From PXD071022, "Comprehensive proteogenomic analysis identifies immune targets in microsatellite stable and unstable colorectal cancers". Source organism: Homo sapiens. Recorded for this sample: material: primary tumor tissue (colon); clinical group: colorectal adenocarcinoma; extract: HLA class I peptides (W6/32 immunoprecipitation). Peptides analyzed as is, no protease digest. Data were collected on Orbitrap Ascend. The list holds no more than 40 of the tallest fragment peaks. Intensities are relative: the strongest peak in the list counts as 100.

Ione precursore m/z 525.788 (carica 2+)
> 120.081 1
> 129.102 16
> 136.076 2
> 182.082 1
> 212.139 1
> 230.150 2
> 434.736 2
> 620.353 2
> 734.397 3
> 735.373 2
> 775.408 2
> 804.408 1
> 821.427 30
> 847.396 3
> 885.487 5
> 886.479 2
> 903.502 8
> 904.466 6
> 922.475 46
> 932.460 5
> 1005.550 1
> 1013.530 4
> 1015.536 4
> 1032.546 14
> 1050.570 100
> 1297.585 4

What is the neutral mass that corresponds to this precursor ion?
It comes to 1049.561 Da, via (m/z − 1.00728) × 2.

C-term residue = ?
Phenylalanine, i.e. F.

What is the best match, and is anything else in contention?
KTSNIRANF (0.99)

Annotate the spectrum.
120.08 (Imm-F); 212.14 (b2-H2O); 230.15 (b2); 434.74 (b8-NH3 2+); 620.35 (y5); 734.40 (y6); 804.41 (y7-NH3); 821.43 (y7); 885.49 (b8); 904.47 (y8-H2O); 922.48 (y8); 1050.57 (prec)

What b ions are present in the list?
b2 and b8.

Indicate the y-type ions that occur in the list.
y5, y6, y7 and y8.

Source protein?
Src substrate cortactin (CTTN, Q14247), residues 346 to 354.